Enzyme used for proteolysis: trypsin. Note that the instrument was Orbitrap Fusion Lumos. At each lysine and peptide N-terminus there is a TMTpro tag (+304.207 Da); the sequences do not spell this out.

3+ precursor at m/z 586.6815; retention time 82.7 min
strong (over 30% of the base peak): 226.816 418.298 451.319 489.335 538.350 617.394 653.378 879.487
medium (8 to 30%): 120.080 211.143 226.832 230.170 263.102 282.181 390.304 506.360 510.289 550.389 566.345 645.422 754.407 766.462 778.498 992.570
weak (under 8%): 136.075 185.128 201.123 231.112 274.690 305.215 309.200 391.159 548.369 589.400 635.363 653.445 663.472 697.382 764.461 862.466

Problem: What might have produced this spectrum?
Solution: LAQFDLIDSK
P(correct): 99%

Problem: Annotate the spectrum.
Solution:
120.080	Imm-F
263.102	int(FD)
305.215	intact tag
390.304	a(1)
391.159	int(QFD)
418.298	b(1)
451.319	y(1)
489.335	b(2)
538.350	y(2)
589.400	a(3)
617.394	b(3)
635.363	y(3)-18
653.378	y(3)
764.461	b(4)
766.462	y(4)
862.466	b(5)-17
879.487	b(5)
992.570	b(6)